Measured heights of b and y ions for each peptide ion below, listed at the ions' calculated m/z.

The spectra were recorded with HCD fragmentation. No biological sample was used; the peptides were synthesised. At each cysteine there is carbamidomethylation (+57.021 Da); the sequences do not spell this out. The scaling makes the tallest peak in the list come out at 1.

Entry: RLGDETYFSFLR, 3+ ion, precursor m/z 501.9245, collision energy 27
175.119|0.05 y1
261.655|0.01 y4²⁺
270.192|0.01 b2
288.203|0.07 y2
327.214|0.01 b3
335.190|0.11 y5²⁺
336.669|0.02 b6²⁺
416.721|0.02 y6²⁺
435.271|0.22 y3
442.241|0.12 b4
522.303|0.84 y4
535.251|0.01 b9²⁺
571.283|0.29 b5
669.372|1.00 y5
672.331|0.67 b6
674.333|0.02 y11²⁺
832.435|0.21 y6
835.394|0.47 b7
933.483|0.02 y7
982.463|0.03 b8
1069.495|0.01 b9

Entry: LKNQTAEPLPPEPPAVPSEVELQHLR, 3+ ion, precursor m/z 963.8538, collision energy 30
175.119|0.04 y1
604.325|0.33 y10²⁺
666.405|0.08 y5
785.415|0.19 b7
786.431|1.00 y14²⁺
795.447|0.07 y6
894.516|0.06 y7
948.005|0.61 y17²⁺
995.552|0.34 b9
1207.643|1.00 y10
1318.700|0.32 b12
1474.801|0.08 y13
1571.854|0.07 y14

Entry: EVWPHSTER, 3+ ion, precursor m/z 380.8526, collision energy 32
175.119|0.43 y1
229.118|0.02 b2
304.162|0.05 y2
315.154|0.76 y5²⁺
363.680|0.35 y6²⁺
405.209|0.12 y3
456.720|0.02 y7²⁺
492.241|1.00 y4
629.300|0.47 y5
726.353|0.24 y6

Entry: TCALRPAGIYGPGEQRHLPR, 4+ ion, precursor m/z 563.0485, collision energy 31
175.119|0.04 y1
262.086|0.12 b2
272.172|0.01 y2
301.658|0.02 b5²⁺
333.123|0.01 b3
363.869|0.04 y9³⁺
382.876|0.03 y10³⁺
403.741|0.07 y6²⁺
414.213|0.02 b8²⁺
437.230|0.04 y11³⁺
470.755|0.02 b9²⁺
496.773|0.02 y8²⁺
545.299|0.17 y9²⁺
573.810|0.23 y10²⁺
601.996|0.05 y16³⁺
639.690|0.16 y17³⁺
655.342|0.28 y11²⁺
663.369|1.00 y18³⁺
699.361|0.02 b6
716.713|0.28 y19³⁺
740.394|0.04 y13²⁺
770.398|0.02 b7
824.439|0.05 y15²⁺
827.419|0.07 b8
940.503|0.06 b9

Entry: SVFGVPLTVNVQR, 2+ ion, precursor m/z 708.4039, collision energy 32
175.119|0.02 y1
187.108|0.08 b2
303.178|0.01 y2
334.176|0.03 b3
391.198|0.16 b4
402.246|0.01 y3
415.248|0.01 y7²⁺
463.775|0.10 y8²⁺
490.266|0.02 b5
513.309|0.01 y9²⁺
516.289|0.03 y4
587.319|0.01 b6
615.354|0.03 y11²⁺
615.357|0.03 y5
700.403|0.01 b7
716.405|0.08 y6
829.489|0.03 y7
926.542|1.00 y8
1025.610|0.02 y9
1082.632|0.06 y10
1229.700|0.03 y11

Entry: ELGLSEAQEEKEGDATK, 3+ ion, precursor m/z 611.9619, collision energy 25
147.113|0.03 y1
243.134|0.08 b2
248.160|0.02 y2
300.155|0.03 b3
319.198|0.02 y3
413.239|0.01 b4
439.217|0.01 y8²⁺
491.246|0.01 y5
567.767|0.03 y10²⁺
603.286|0.24 y11²⁺
607.799|0.02 b11²⁺
620.289|0.02 y6
667.807|0.20 y12²⁺
711.323|1.00 y13²⁺
748.384|0.02 y7
767.865|0.05 y14²⁺
796.376|0.56 y15²⁺
852.918|0.02 y16²⁺
877.426|0.01 y8
1006.469|0.01 y9

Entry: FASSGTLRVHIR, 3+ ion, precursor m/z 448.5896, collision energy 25
175.119|0.02 y1
219.113|0.11 b2
306.145|0.01 b3
397.261|0.01 y6²⁺
425.262|0.01 y3
447.785|0.01 y7²⁺
476.296|0.04 y8²⁺
519.812|0.09 y9²⁺
524.330|0.01 y4
528.783|0.01 b10²⁺
563.328|1.00 y10²⁺
585.325|0.01 b11²⁺
598.847|0.37 y11²⁺

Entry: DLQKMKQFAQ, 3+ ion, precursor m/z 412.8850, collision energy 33
147.076|1.00 y1
218.114|0.13 y2
229.118|0.36 b2
311.171|0.02 y5²⁺
357.177|0.09 b3
436.737|0.07 b7²⁺
440.739|0.03 y7²⁺
485.272|0.04 b4
510.271|0.08 b8²⁺
545.789|0.02 b9²⁺
616.312|0.08 b5
621.336|0.04 y5
744.407|0.05 b6
752.376|0.03 y6
872.466|0.03 b7
880.471|0.02 y7

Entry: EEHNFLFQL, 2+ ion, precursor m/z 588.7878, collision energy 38
132.102|0.28 y1
260.160|0.09 y2
329.135|0.02 b5²⁺
396.151|0.39 b3
407.229|0.01 y3
510.194|0.70 b4
657.263|1.00 b5
770.347|0.47 b6
917.415|0.05 b7

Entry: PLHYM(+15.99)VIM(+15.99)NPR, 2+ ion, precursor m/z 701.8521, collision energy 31
175.119|0.02 y1
211.144|0.02 b2
272.172|0.12 y2
348.203|0.39 b3
386.215|0.07 y3
511.266|0.10 b4
533.250|0.09 y4
596.784|1.00 y9²⁺
646.334|0.14 y5
653.326|0.13 y10²⁺
658.302|0.22 b5
745.403|0.15 y6
757.370|0.08 b6
870.454|0.02 b7
892.438|0.17 y7
1055.501|0.31 y8
1192.560|0.09 y9